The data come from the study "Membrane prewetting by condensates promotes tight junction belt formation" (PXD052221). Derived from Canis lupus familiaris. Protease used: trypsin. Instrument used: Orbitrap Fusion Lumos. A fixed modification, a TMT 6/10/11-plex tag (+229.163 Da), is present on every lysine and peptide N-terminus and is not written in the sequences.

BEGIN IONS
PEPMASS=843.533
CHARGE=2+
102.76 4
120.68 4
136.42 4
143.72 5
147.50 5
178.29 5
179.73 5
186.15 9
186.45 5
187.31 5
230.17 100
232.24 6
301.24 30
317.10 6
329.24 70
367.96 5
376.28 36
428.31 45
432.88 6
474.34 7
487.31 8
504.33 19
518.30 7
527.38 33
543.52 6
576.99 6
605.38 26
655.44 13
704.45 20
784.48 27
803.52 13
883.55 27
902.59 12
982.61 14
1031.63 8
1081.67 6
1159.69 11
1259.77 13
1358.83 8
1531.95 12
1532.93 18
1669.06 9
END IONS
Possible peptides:
1. VVVQEVVVTQK 99%
Chemical formula: C71[13C]8H138N16[15N]2O21 | Calculated monoisotopic mass: 1685.0493 Da | From protein: Envoplakin (EVPL, A0A8P0SAJ2) | Position in protein: 1410-1420 | Protein's organism: Canis lupus | Neutral mass: 1685.051 Da | Order not shown by the fragments: none
Interpreted peaks: 376.28: y1+, 504.33: y2+, 605.38: y3+, 704.45: y4+, 803.52: y5+, 902.59: y6+, 1031.63: y7+, 1159.69: y8+, 329.24: b1+, 428.31: b2+, 527.38: b3+, 655.44: b4+, 784.48: b5+, 883.55: b6+, 982.61: b7+, 1081.67: b8+, 487.31: y2-NH3+, 301.24: a1+, 230.17: whole tag